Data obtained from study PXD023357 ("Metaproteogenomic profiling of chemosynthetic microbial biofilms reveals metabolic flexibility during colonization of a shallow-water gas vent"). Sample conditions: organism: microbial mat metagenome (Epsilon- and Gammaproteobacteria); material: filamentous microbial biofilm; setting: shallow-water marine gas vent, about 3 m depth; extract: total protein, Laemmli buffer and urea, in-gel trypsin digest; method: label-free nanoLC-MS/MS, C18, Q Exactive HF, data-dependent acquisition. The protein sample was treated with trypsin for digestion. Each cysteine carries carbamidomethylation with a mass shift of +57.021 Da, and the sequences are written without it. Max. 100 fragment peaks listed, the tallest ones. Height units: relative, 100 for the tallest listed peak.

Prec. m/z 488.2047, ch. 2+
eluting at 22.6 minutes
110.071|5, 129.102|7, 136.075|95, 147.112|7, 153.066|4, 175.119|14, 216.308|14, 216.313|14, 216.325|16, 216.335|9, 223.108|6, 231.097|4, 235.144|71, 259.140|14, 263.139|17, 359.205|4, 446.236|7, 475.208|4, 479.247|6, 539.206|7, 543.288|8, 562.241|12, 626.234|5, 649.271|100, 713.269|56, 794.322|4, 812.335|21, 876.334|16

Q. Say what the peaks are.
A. y1 175.119 | y4 539.206 | y5 626.234 | y6 713.269 | y7 876.334 | b2 263.139 | y4-CH4SO 475.208 | y5-CH4SO 562.241 | y6-CH4SO 649.271 | y7-CH4SO 812.335 | a2 235.144 | Imm-Y 136.075

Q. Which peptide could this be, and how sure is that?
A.
- VYSSGCM[+15.9949]R (99%)

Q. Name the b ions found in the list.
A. b2.